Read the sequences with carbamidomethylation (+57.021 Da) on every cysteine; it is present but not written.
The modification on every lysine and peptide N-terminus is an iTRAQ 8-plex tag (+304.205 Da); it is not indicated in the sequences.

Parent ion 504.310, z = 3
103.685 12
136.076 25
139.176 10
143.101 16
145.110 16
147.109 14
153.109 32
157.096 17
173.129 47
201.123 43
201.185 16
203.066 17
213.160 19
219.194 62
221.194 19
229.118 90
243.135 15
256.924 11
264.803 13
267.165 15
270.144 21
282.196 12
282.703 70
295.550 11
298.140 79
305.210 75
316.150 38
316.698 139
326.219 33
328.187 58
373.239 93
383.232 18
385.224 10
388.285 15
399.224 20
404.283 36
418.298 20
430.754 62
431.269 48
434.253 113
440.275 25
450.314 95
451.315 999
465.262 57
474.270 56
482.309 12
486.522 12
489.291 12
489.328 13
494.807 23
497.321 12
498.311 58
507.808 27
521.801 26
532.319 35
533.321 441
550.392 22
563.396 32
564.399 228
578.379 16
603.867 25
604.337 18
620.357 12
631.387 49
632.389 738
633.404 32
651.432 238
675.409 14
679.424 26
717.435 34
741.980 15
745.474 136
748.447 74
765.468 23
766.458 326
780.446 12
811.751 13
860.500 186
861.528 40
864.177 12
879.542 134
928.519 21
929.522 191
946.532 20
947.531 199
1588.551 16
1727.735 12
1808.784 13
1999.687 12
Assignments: internal SL-CO at 173.13, internal SL at 201.12, internal DS at 203.07, internal VL at 213.16, internal LD at 229.12, y2 2+ at 282.70, internal LDS-H2O at 298.14, tag ion at 305.21, internal LDS at 316.15, y3 2+ at 326.22, internal VLD at 328.19, y5-H2O 2+ at 431.27, b1 at 434.25, y5 2+ at 440.28, y1 at 451.32, precursor-H2O 3+ at 498.31, b2 at 533.32, y2 at 564.40, b3 at 632.39, y3 at 651.43, b4 at 745.47, y4-H2O at 748.45, y4 at 766.46, b5 at 860.50, y5-H2O at 861.53, y5 at 879.54, b6-H2O at 929.52, b6 at 947.53
Best match: Q(+0.98)VVLDSLK - firm
PTMs: deamidation on Q1 | Calculated mass: 1509.9228 Da | Intensity explained: 75% | Backbone bonds with an ion: 7 of 7 | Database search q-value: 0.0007 | From protein: Homoserine dehydrogenase (PTTT1_LOCUS41550, A0A8J9X791) | Residues: 93-100 | Neutral mass: 1509.908 Da

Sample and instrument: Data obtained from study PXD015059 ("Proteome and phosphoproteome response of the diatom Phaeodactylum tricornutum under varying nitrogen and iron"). The sample comes from Phaeodactylum tricornutum. Sample details: material: cells. Enzyme: trypsin. The instrument in this experiment was LTQ Orbitrap Velos.